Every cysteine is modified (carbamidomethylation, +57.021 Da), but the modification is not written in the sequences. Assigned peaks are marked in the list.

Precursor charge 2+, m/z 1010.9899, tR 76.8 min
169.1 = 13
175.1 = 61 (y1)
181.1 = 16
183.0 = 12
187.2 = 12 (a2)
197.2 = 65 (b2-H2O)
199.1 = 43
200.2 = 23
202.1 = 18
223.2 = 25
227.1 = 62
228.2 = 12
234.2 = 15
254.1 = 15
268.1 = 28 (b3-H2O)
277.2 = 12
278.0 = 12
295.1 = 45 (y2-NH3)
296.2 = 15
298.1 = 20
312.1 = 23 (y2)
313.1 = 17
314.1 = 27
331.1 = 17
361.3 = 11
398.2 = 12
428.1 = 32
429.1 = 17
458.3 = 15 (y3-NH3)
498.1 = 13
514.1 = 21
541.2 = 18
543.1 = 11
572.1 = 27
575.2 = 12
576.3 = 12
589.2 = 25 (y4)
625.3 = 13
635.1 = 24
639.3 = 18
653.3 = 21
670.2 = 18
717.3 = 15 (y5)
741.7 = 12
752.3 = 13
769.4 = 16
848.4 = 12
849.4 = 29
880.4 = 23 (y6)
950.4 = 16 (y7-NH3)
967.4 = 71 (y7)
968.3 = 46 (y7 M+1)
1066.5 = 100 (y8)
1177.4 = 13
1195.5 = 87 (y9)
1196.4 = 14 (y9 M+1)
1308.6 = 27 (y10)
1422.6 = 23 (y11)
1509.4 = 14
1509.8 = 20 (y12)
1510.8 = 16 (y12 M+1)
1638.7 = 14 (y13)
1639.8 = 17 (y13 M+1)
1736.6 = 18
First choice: LTAPESNLEVSYQNYHR - confident
Molecular formula: C88H133N25O30
Matched intensity: 49%
Taxon: Escherichia coli
Measured neutral mass: 2019.965 Da

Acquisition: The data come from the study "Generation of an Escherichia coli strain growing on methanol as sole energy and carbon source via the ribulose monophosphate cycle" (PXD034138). Sample source (organism): Escherichia coli. The study compares the proteome of an ancestral methanol-dependent Escherichia coli strain (BW25113 ΔfrmA ΔtpiA expressing mdh, hps and phi) grown on methanol plus pyruvate with that of an evolved synthetic methylotroph grown on methanol alone. Five biological replicate cultures per strain were harvested at mid-exponential phase and analysed by label-free proteomics. The sample: material: cells. Proteins were proteolysed with trypsin. The spectra were recorded on Orbitrap Fusion Lumos. Fragments were measured at unit resolution, so match them within 0.5 m/z.